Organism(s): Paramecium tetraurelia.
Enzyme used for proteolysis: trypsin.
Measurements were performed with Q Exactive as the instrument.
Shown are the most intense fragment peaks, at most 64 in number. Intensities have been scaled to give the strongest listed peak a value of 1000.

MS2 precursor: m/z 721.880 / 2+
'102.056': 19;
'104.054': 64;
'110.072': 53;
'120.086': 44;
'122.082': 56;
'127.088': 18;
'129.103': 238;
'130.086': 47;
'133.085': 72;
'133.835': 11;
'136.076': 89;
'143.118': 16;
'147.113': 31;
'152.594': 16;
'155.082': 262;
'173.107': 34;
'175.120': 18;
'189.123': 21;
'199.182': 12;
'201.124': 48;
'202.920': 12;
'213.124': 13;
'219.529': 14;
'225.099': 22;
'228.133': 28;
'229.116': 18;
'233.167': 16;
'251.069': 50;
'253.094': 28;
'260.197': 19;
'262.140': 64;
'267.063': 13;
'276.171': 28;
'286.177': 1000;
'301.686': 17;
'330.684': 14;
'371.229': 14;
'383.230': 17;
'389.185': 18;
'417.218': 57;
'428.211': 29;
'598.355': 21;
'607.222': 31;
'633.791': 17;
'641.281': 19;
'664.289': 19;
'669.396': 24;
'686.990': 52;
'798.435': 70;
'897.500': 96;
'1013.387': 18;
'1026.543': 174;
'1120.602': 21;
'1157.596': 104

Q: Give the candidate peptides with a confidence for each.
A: KEINLAEVEMPGL
How sure: 95%
Lower-ranked matches: -

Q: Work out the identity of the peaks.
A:
102.06 E immonium
104.05 M immonium
127.09 internal PG-CO
155.08 internal PG
189.12 y2
228.13 internal IN
286.18 y3
371.23 b3
417.22 y4
428.21 internal NLAE
598.36 b5
669.40 b6
798.44 b7
897.50 b8
1026.54 b9
1157.60 b10

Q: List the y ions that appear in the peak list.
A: y2, y3 and y4.

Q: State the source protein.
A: Adenosylhomocysteinase (GSPATT00004317001, A0BCF6), residues 19 to 31 (not unique: other genes encoding it, 1).

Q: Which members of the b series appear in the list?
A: b3, b5, b6, b7, b8, b9 and b10.